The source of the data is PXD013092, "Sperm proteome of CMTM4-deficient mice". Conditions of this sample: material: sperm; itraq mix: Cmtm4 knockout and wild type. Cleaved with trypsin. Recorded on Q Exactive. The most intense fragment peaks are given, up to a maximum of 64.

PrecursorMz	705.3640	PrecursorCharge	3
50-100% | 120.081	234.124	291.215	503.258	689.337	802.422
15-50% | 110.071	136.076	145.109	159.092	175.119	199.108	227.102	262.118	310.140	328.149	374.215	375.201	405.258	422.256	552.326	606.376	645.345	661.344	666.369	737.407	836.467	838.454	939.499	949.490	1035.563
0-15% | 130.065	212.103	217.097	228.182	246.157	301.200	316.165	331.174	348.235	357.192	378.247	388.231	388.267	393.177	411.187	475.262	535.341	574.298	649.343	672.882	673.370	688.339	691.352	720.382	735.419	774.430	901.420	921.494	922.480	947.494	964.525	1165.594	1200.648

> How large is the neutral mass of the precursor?
2113.070 Da, i.e. (m/z − 1.00728) × 3.

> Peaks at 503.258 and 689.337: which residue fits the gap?
Gap: 186.079 | Match: tryptophan (W) | Residue mass: 186.079

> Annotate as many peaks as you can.
291.215 is y1; 405.258 is y2; 552.326 is y3; 666.369 is y4; 737.407 is y5; 838.454 is y6; 939.499 is y7; 1165.594 is y9; 246.157 is b1; 374.215 is b2; 503.258 is b3; 689.337 is b4; 802.422 is b5; 949.490 is b6; 388.231 is y2-NH3; 649.343 is y4-NH3; 720.382 is y5-NH3; 921.494 is y7-H2O; 922.480 is y7-NH3; 574.298 is y9-H2O 2+; 357.192 is b2-NH3; 475.262 is a3; 661.344 is a4; 774.430 is a5; 199.108 is internal-PE-CO; 227.102 is internal-PE; 234.124 is internal-NF-CO; 262.118 is internal-NF; 310.140 is internal-PET-H2O; 328.149 is internal-PET; 120.081 is F immonium; 159.092 is W immonium; 145.109 is whole tag

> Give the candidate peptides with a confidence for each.
[iTRAQ4plex]-TQEWLFPETTANFNK[iTRAQ4plex] [99%]

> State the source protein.
Cilia- and flagella-associated protein 206 (Cfap206, Q6PE87), residues 397 to 411.